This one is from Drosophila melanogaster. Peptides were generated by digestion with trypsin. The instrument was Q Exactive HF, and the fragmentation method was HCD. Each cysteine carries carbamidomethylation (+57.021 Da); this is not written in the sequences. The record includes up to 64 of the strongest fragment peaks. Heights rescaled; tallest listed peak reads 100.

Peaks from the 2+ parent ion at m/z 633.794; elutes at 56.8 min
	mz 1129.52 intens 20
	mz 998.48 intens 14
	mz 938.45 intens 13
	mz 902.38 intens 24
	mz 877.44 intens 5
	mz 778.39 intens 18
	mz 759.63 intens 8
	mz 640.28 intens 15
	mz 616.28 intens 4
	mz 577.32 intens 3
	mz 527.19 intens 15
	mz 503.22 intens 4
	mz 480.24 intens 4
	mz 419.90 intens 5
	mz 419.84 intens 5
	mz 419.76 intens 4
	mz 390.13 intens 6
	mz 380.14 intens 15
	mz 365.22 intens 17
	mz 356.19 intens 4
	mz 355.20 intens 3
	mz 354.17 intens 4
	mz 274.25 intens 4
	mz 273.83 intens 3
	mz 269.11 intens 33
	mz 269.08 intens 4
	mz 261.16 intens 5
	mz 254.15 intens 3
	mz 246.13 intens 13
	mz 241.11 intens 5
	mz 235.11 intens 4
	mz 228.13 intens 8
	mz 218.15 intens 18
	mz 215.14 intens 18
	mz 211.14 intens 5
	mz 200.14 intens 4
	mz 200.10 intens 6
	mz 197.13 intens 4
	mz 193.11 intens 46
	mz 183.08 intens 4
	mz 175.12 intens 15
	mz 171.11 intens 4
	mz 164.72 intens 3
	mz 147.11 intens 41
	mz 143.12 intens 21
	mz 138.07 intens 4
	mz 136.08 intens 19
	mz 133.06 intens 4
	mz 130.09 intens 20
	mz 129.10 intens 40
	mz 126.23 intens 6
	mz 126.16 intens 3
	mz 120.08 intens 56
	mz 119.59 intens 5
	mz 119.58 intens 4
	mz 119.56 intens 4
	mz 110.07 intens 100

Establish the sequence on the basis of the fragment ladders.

The precursor at m/z 633.794 with charge 2+ has a neutral mass of 1265.573 Da.

y series (read from the C-terminus; start 19.018, water plus a proton):
y1 147.11: +128.09 = K
y2 218.15: +71.04 = A
y3 365.22: +147.07 = F
y4 480.24: +115.02 = D
y 998.48: +518.24 = a stretch of undetermined residues
y 1129.52: +131.04 = M
From the last y ion up to MH+: 137.06 = H

b series (read from the N-terminus; start 1.007, a proton):
b2 269.11: +268.10 = a gap that could be H + M
b4 527.19: +258.08 = perhaps E + E
b5 640.28: +113.09 = L/I
b7 902.38: +262.10 = a gap that could be D + F, or M + M
(MH+ - H2O) less the final b ion: 346.19 = a stretch of undetermined residues

Across the two ladders, b 640.28 to the complement of y 480.24: 147.07 = F

Result: HM{258.08}LFDFAK, incomplete where a mass is shown. Any L could be I.

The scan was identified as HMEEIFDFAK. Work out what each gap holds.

Gap 258.08 -> EE (258.085)
Calculated mass 1265.575 Da; observed 1265.573 Da.

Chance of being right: 0.99
What each peak is: 110.07 [immonium H], 120.08 [immonium F], 147.11 [y1], 129.10 [y1-H2O], 269.11 [b2], 902.38 [b7], 1129.52 [y9], 130.09 [y1-NH3], 218.15 [y2], 365.22 [y3], 527.19 [b4], 380.14 [b3-H2O], 640.28 [b5], 998.48 [y8], 390.13 [int(MEE)], 241.11 [a2], 261.16 [int(IF)], 200.14 [y2-H2O], 503.22 [int(MEEI)], 480.24 [y4]